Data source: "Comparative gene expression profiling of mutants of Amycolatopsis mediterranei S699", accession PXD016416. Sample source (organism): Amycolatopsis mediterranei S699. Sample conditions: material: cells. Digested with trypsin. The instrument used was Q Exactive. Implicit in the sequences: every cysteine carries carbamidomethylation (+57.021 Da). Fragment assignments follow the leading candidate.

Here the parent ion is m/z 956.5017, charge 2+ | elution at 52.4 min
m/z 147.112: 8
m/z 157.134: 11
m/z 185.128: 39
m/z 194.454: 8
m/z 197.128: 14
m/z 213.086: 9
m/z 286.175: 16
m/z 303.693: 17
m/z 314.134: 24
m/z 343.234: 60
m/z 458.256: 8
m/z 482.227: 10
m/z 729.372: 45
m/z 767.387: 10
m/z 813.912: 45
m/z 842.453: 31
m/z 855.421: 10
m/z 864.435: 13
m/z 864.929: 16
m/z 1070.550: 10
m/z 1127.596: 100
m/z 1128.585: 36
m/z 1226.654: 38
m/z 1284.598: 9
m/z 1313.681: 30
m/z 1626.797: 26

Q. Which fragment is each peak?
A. 147.112 -> y1; 343.234 -> y3; 458.256 -> y4; 729.372 -> y7; 842.453 -> y8; 1127.596 -> y11; 1226.654 -> y12; 1313.681 -> y13; 1626.797 -> y16; 813.912 -> y16(2+); 864.435 -> y17(2+); 185.128 -> b2; 286.175 -> b3; 1070.550 -> b11; 855.421 -> y17-H2O(2+); 767.387 -> b8-H2O; 157.134 -> a2; 197.128 -> int(PV); 213.086 -> int(PD); 314.134 -> int(TPD); 864.929 -> y17(2+) 13C

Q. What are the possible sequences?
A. LATPDTSVGDLIGDVDPVK
Confidence: confident

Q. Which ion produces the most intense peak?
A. Ion: y11. m/z: 1127.596. Corresponds to the last 11 residues (GDLIGDVDPVK), charge 1+.

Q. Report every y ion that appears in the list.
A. y1, y3, y4, y7, y8, y11, y12, y13, y16 and y17.

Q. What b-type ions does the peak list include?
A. b2, b3 and b11.

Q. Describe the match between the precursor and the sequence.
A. With a calculated m/z of 956.4991, the error comes to +2.7 ppm.